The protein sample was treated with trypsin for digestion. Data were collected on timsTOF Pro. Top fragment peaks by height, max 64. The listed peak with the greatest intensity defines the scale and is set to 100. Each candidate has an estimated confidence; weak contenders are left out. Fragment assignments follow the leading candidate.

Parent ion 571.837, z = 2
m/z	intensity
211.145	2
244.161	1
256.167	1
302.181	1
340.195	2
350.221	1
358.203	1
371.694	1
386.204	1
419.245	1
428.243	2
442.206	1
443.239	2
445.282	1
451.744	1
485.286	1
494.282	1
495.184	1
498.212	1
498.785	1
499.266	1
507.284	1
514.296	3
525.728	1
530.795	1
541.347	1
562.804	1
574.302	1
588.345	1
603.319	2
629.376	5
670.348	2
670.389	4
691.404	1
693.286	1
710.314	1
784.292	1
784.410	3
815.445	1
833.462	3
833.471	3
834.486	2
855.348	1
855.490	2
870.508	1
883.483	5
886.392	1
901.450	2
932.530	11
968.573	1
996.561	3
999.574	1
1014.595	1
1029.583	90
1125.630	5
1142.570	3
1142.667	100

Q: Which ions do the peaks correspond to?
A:
b2	211.145
b10++	498.785
y6	514.296
b5	629.376
y8	833.462
y9	932.530
b10	996.561
y10	1029.583
precursor	1142.667

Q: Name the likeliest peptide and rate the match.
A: LPVYRPGGGVK
Confidence in the match: 99%